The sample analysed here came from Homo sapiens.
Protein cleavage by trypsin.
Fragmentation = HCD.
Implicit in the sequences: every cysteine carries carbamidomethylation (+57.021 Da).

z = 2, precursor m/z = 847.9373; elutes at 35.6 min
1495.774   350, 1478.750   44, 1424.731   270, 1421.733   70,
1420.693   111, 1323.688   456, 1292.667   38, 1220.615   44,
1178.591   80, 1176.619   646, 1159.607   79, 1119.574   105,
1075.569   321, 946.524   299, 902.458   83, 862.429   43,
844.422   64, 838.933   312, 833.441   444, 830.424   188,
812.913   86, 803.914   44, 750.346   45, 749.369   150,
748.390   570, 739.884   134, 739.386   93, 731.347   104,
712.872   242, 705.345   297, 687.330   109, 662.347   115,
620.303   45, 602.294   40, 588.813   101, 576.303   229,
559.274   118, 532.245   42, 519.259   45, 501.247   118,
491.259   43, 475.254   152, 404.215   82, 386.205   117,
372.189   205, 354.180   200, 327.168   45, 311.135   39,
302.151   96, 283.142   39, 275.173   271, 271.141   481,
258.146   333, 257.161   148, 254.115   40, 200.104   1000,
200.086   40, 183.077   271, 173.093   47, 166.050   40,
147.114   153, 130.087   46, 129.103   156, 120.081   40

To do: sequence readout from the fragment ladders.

A precursor at m/z 847.9373 with charge 2+ means a neutral mass of 1693.860 Da.

Reading the y ions from the C-terminus, with water plus a proton (19.018) as the start:
y1 147.114: +128.096 = K
y2 275.173: +128.059 = Q
y3 404.215: +129.042 = E
y4 475.254: +71.039 = A
y5 576.303: +101.049 = T
y6 705.345: +129.042 = tentatively E
y7 833.441: +128.096 = K
y8 946.524: +113.083 = L/I
y9 1075.569: +129.045 = E
y10 1176.619: +101.050 = T
y11 1323.688: +147.069 = F
y12 1424.731: +101.043 = T
y13 1495.774: +71.043 = A
Delta mass, final y ion to intact peptide (MH+): 199.09 = a gap consistent with A + Q

b-ion ladder, read starting at the N-terminus, from a single proton (1.007):
b2 200.104: +199.097 = a gap consistent with A + Q
b3 271.141: +71.037 = A
b4 372.189: +101.048 = T
b5 519.259: +147.070 = F
b6 620.303: +101.044 = T
b8 862.429: +242.126 = a gap consistent with E + L/I, or K + N
b10 1119.574: +257.145 = a gap consistent with E + K, or R + T
b11 1220.615: +101.041 = T
b13 1420.693: +200.078 = a gap consistent with A + E
What remains between the final b ion and the whole peptide (MH+, less water)? 256.16 = a gap consistent with K + Q

These singly charged ions give only part of the sequence: {199.097}ATFTELK{129.042}TAEQK. I and L are not distinguished.

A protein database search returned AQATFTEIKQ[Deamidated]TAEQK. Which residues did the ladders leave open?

- AQ: calculated 199.096, observed 199.097
- Q[Deamidated]: calculated 129.043, observed 129.042
Its calculated mass is 1693.852 Da, and the precursor gives 1693.860.

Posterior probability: 0.99
Ion assignments: 200.104 b2, 1176.619 y10, 748.390 y13²⁺, 271.141 b3, 1323.688 y11, 833.441 y7, 1495.774 y13, 258.146 y2-NH3, 1075.569 y9, 838.933 precursor-H2O²⁺, 946.524 y8, 705.345 y6, 183.077 b2-NH3, 275.173 y2, 1424.731 y12, 712.872 y12²⁺, 576.303 y5, 372.189 b4, 354.180 b4-H2O, 129.103 y1-H2O, 147.114 y1, 475.254 y4, 257.161 y2-H2O, 739.884 y13-H2O²⁺ 13C, 501.247 b5-H2O, 559.274 y5-NH3, 386.205 y3-H2O, 662.347 y11²⁺, 1420.693 b13, 687.330 y6-H2O, 1119.574 b10, 731.347 b7-H2O, 588.813 y10²⁺, 739.386 y13-H2O²⁺, 404.215 y3, 844.422 b8-H2O, 173.093 AT internal, 130.087 y1-NH3, 519.259 b5, 620.303 b6, 1220.615 b11, 1478.750 y13-NH3, 862.429 b8, 602.294 b6-H2O, 254.115 b3-NH3, 120.081 F immonium